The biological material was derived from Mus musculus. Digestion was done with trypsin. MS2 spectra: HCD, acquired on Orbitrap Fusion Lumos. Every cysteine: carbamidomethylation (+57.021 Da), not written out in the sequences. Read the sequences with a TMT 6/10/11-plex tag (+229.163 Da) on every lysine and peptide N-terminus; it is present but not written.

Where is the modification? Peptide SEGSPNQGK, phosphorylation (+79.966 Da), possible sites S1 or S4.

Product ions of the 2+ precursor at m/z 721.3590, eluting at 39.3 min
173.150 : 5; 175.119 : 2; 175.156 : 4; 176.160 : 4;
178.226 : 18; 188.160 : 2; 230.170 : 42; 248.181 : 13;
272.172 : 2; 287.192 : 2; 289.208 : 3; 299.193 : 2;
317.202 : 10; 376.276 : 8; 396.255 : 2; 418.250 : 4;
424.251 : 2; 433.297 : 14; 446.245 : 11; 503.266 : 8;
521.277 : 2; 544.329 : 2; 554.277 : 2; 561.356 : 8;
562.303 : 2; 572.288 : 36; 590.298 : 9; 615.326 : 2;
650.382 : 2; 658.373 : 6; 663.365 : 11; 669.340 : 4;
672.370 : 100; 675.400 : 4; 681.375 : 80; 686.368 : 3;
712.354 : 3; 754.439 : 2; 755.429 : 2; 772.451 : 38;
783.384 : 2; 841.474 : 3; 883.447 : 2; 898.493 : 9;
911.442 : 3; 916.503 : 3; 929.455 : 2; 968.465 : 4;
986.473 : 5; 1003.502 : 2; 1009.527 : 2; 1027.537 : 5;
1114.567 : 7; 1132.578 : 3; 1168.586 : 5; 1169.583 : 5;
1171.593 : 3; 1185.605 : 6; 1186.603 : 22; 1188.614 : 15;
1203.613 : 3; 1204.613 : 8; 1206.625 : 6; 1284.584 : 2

b1 at 317.202, b2 at 446.245 and b3 at 503.266: consistent with S4, not with S1. The modified residue is S4: SEGS(ph)PNQGK.

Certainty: firm
Assigned peaks: 230.170 [tag ion] | 289.208 [a1] | 317.202 [b1] | 376.276 [y1] | 418.250 [a2] | 433.297 [y2] | 446.245 [b2] | 503.266 [b3] | 544.329 [y3-NH3] | 561.356 [y3] | 572.288 [b4-H3PO4] | 658.373 [y4-NH3] | 669.340 [b5-H3PO4] | 672.370 [prec-H3PO4++] | 675.400 [y4] | 712.354 [prec-H2O++] | 755.429 [y5-NH3] | 772.451 [y5] | 783.384 [b6-H3PO4] | 841.474 [y6-H3PO4] | 898.493 [y7-H3PO4] | 911.442 [b7-H3PO4] | 968.465 [b8-H3PO4] | 1027.537 [y8-H3PO4]